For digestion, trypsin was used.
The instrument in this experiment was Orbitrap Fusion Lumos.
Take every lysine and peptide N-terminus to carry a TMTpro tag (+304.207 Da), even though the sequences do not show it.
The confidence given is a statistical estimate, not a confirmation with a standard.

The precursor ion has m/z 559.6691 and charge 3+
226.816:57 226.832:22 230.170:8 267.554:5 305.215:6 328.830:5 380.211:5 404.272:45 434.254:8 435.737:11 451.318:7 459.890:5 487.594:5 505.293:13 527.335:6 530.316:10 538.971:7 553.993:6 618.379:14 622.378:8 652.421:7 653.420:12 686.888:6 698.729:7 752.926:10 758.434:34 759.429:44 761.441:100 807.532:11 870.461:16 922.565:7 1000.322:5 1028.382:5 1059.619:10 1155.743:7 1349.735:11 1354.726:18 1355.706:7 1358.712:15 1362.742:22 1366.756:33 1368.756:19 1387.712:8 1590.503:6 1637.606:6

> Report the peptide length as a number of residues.
The peptide is 9 residues long.

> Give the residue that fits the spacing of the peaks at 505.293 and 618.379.
Observed 113.086, residue mass 113.084, matched to leucine or isoleucine (L/I).

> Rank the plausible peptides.
1. EALHDSLKR: firm, 99%

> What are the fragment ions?
807.532 [y4], 404.272 [y4++], 922.565 [y5], 1059.619 [y6], 530.316 [y6++], 622.378 [y8++], 434.254 [b1], 505.293 [b2], 618.379 [b3], 870.461 [b5], 435.737 [b5++], 553.993 [parent-NH3+++], 305.215 [tag ion]

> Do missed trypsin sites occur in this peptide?
Count: 1. Location: after K8.